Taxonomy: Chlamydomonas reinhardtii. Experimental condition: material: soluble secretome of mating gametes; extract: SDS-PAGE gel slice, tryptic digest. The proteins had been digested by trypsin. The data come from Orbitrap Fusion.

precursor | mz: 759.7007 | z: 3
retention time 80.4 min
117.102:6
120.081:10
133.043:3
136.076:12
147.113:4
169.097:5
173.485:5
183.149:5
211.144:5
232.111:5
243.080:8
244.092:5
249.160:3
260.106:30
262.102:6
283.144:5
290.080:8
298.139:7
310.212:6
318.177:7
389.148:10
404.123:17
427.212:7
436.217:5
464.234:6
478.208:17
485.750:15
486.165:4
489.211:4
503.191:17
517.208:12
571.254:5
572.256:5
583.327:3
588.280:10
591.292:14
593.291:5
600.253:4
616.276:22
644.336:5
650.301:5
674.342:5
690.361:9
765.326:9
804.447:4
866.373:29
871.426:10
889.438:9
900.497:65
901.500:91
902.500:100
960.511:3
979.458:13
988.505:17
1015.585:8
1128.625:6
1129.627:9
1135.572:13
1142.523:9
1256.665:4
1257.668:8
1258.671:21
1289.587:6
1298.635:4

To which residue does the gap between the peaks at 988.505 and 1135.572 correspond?
The separation is 147.067, consistent with phenylalanine (F) at residue mass 147.068.

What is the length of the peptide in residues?
A total of 21 residues.

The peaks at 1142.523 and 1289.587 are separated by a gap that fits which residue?
The interval measures 147.064 and matches phenylalanine (F), residue mass 147.068.

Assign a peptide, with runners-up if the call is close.
  RATISDGSTVFYITDADTSEK 0.99

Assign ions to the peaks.
866.373 -> y8 | 988.505 -> b10 | 485.750 -> b10-H2O++ | 979.458 -> y9 | 1135.572 -> b11 | 136.076 -> Imm-Y | 120.081 -> Imm-F | 871.426 -> b9-H2O | 889.438 -> b9 | 765.326 -> y7 | 1142.523 -> y10 | 1289.587 -> y11 | 464.234 -> y4 | 650.301 -> y6 | 644.336 -> b6 | 436.217 -> b9-H2O++ | 147.113 -> y1 | 1298.635 -> b12 | 960.511 -> a10

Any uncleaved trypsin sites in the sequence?
Yes: after R1 (1 in all).